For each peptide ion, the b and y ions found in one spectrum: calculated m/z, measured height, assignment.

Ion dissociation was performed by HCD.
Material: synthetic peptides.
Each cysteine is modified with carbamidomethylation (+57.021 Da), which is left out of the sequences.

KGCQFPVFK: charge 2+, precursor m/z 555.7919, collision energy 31
147.113 52 y1
186.124 6 b2
294.181 98 y2
311.144 7 b5 2+
346.154 3 b3
359.671 15 b6 2+
393.250 7 y3
474.213 8 b4
490.302 52 y4
621.281 69 b5
637.371 15 y5
718.334 5 b6
765.429 6 y6
817.403 100 b7
925.460 14 y7
964.471 31 b8
982.482 62 y8

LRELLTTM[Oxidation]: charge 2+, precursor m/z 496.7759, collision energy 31
166.053 100 y1
267.101 59 y2
270.192 3 b2
363.729 1 b6 2+
368.149 12 y3
399.235 5 b3
481.233 2 y4
512.319 19 b4
625.403 53 b5
726.451 39 b6
827.499 34 b7

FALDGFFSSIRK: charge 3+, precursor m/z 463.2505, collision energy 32
147.113 3 y1
219.113 48 b2
252.169 3 y4 2+
295.685 6 y5 2+
303.214 9 y2
332.197 2 b3
369.219 18 y6 2+
416.298 9 y3
442.753 9 y7 2+
447.224 2 b4
471.264 37 y8 2+
503.330 32 y4
504.245 4 b5
528.777 33 y9 2+
585.319 24 y10 2+
590.362 100 y5
620.838 14 y11 2+
651.314 2 b6
737.430 80 y6
884.499 10 y7
941.520 27 y8
1056.547 31 y9

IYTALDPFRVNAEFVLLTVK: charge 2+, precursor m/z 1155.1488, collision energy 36
147.113 100 y1
246.181 85 y2
277.155 75 b2
347.229 95 y3
378.202 45 b3
449.239 35 b4
460.313 50 y4
562.324 20 b5
573.397 30 y5
645.846 15 b11 2+
677.350 25 b6
681.364 50 b12 2+
745.886 80 b13 2+
774.403 30 b7
816.977 45 y14 2+
819.420 30 b14 2+
1032.562 35 b18 2+
1077.573 25 b9
1176.641 20 b10
1290.684 20 b11
1361.721 30 b12
1490.764 100 b13
1632.947 25 y14
1637.832 55 b14
1736.901 40 b15
1849.985 30 b16
1963.069 10 b17

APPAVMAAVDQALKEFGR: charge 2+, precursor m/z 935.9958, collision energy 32
169.097 60 b2
175.119 32 y1
232.140 12 y2
266.150 36 b3
337.187 44 b4
379.209 20 y3
436.255 52 b5
508.251 12 y4
567.296 44 b6
636.346 16 y5
638.333 44 b7
709.370 24 b8
749.430 12 y6
808.439 16 b9
820.468 16 y7
851.951 28 y16 2+
900.477 100 y17 2+
948.526 44 y8
1063.553 40 y9
1162.621 56 y10
1233.659 52 y11
1235.645 16 b13
1304.696 60 y12
1435.736 76 y13
1534.805 12 y14
1702.895 64 y16

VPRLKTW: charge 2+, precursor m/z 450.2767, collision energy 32
197.128 3 b2
205.097 62 y1
297.708 3 b5 2+
306.145 38 y2
348.232 22 b6 2+
353.230 14 b3
400.742 75 y6 2+
466.314 4 b4
594.409 84 b5
695.456 24 b6
703.425 12 y5
800.478 100 y6

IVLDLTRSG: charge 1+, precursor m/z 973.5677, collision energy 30
213.160 16 b2
319.172 5 y3
420.220 9 y4
441.271 28 b4
533.304 100 y5
554.355 7 b5
648.331 7 y6
811.504 25 b7

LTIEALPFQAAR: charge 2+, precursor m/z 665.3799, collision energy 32
175.119 3 y1
215.139 19 b2
246.156 1 y2
317.193 2 y3
328.223 2 b3
345.190 4 y6 2+
401.732 1 y7 2+
445.252 2 y4
457.266 3 b4
528.303 5 b5
592.320 3 y5
689.373 100 y6
802.457 22 y7
873.494 28 y8
1002.537 27 y9
1115.621 10 y10
1216.668 1 y11

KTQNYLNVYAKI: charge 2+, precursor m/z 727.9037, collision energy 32
230.150 10 b2
260.197 100 y2
331.234 33 y3
358.208 10 b3
374.703 7 b6 2+
431.725 10 b7 2+
472.251 10 b4
481.259 10 b8 2+
494.297 33 y4
593.366 10 y5
635.315 27 b5
707.409 13 y6
748.399 27 b6
820.493 10 y7
862.442 70 b7
961.510 83 b8
983.556 10 y8
1097.599 13 y9
1124.573 27 b9
1195.611 33 b10
1225.658 10 y10
1326.705 13 y11

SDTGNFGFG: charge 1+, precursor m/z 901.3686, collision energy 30
203.066 32 b2
223.108 68 y2
304.114 32 b3
361.135 16 b4
427.198 33 y4
475.178 75 b5
622.247 100 b6
679.268 19 b7

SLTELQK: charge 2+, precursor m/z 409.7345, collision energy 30
147.113 10 y1
201.123 24 b2
275.171 16 y2
302.171 2 b3
309.676 2 y5 2+
388.255 26 y3
517.298 13 y4
618.346 100 y5
731.430 3 y6

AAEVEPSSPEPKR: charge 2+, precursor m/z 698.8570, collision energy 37
143.081 27 b2
175.119 7 y1
272.124 43 b3
357.201 3 y6 2+
371.193 9 b4
400.267 14 y3
449.243 9 y8 2+
500.235 3 b5
626.362 14 y5
713.394 6 y6
800.426 9 y7
897.479 100 y8
1026.521 28 y9
1125.590 6 y10

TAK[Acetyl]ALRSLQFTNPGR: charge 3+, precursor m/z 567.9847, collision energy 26
173.092 13 b2
272.646 1 y5 2+
329.193 11 y3
342.214 2 b6 2+
343.198 13 b3
346.180 2 y6 2+
385.730 4 b7 2+
410.209 2 y7 2+
414.235 3 b4
442.272 2 b8 2+
443.236 9 y4
506.301 10 b9 2+
544.284 18 y5
579.835 5 b10 2+
588.318 10 y10 2+
630.359 1 b11 2+
644.860 24 y11 2+
680.378 93 y12 2+
683.420 2 b6
691.352 26 y6
765.431 100 y13 2+
770.452 4 b7
800.950 9 y14 2+
819.411 14 y7
883.536 8 b8
1011.595 6 b9
1019.527 1 y9
1158.663 2 b10

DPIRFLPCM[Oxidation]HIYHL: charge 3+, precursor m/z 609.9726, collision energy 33
132.102 76 y1
213.087 20 b2
241.640 9 b4 2+
269.161 100 y2
315.174 10 b5 2+
326.171 7 b3
341.687 28 y5 2+
371.716 20 b6 2+
415.205 10 y6 2+
420.242 12 b7 2+
432.224 45 y3
482.272 29 b4
500.258 9 b8 2+
543.747 24 y8 2+
545.308 28 y4
629.341 45 b5
642.305 34 b10 2+
682.367 25 y5
698.847 21 b11 2+
742.425 81 b6
780.379 14 b12 2+
808.415 5 y12 2+
829.403 8 y6
848.908 4 b13 2+
999.508 9 b8
1086.486 7 y8
1146.543 7 b9